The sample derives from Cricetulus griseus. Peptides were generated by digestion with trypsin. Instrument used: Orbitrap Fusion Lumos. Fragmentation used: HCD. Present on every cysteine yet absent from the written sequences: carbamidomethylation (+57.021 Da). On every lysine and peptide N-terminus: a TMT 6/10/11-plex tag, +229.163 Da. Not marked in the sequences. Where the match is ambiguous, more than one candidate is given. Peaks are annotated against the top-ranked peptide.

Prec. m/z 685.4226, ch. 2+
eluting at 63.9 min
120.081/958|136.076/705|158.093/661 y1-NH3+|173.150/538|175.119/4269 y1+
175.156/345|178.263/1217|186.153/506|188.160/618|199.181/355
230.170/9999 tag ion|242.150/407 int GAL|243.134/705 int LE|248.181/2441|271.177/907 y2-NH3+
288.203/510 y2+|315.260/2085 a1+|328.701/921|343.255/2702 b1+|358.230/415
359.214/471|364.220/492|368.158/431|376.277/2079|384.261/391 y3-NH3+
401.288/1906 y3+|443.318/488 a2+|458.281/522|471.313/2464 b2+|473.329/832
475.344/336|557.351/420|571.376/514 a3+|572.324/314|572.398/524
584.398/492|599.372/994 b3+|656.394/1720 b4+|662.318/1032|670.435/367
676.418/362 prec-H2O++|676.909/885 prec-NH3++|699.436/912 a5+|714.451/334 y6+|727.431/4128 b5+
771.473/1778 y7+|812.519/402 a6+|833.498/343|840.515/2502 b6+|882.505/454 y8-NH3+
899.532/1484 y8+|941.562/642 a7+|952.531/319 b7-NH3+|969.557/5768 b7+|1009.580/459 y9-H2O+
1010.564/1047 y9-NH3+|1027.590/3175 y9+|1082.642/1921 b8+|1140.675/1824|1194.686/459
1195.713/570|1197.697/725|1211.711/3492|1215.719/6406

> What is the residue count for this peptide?
10 residues long.

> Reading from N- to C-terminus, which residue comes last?
Residue: arginine (R).

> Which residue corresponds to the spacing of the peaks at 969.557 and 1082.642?
The distance between the peaks is 113.085, which fits the residue mass of leucine or isoleucine (L/I), 113.084.

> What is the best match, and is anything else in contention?
LQQGALELLR
Conf.: high, 99%

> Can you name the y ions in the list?
y1, y2, y3, y6, y7, y8 and y9.

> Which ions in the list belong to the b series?
b1, b2, b3, b4, b5, b6, b7 and b8.

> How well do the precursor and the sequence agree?
The calculated m/z equals 685.4219; accordingly, the error equals +1.1 ppm.